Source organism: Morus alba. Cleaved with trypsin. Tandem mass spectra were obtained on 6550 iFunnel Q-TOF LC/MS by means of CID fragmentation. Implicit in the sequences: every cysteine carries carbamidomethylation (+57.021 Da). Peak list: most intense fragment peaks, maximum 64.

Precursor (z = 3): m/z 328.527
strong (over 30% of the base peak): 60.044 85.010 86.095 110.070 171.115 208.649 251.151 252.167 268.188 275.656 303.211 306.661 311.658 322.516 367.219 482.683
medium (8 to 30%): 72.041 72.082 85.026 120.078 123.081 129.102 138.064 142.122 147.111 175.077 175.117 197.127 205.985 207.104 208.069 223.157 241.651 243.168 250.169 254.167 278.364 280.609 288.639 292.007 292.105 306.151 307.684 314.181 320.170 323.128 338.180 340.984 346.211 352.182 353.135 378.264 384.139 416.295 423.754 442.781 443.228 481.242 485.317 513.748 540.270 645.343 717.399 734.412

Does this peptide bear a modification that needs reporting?
The answer is no.

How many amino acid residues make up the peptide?
Residues: 8.

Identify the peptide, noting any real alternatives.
{"HITESLKR": "99%"}

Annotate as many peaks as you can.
[(60.04, "Imm-S"), (86.10, "Imm-L/I"), (110.07, "Imm-H"), (175.12, "y1"), (208.65, "y3++"), (223.16, "a2"), (243.17, "y4-H2O++"), (251.15, "b2"), (252.17, "y4++"), (303.21, "y2"), (307.68, "y5-H2O++"), (322.52, "parent-H2O+++"), (367.22, "y6++"), (416.30, "y3"), (423.75, "y7++"), (481.24, "b4"), (485.32, "y4-H2O")]

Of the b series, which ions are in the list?
b2 and b4.